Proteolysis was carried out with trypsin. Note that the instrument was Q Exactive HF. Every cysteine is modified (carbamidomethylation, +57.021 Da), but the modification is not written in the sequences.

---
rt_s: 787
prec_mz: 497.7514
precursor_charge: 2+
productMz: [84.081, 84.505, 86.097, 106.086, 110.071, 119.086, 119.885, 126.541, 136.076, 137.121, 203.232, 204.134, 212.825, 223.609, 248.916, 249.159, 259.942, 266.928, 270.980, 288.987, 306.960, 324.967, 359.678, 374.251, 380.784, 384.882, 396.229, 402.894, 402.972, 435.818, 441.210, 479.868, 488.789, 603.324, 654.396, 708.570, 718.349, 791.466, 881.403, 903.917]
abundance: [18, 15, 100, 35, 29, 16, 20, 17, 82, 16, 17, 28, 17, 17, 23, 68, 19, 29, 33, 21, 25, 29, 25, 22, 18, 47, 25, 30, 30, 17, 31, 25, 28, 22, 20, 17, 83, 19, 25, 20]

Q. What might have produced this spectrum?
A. LYDNDKAR, confident, 98%

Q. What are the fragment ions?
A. immonium K-NH3 = 84.081, immonium L/I = 86.097, immonium Y = 136.076, a2+ = 249.159, y6++ = 359.678, y3+ = 374.251, y7++ = 441.210, y5+ = 603.324, y6+ = 718.349

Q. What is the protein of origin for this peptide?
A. 6-phospho-alpha-glucosidase (BATR1942_01695, A0ABN3Z6S0), residues 39 to 46.

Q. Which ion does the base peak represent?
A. m/z 86.097 is due to immonium L/I, that is, the immonium ion of leucine or isoleucine.

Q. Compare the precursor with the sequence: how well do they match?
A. Error in ppm: +0.3 (calculated m/z 497.7513).

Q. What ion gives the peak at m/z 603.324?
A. What appears at m/z 603.324 is y5+, namely the last 5 residues (NDKAR), charge 1+.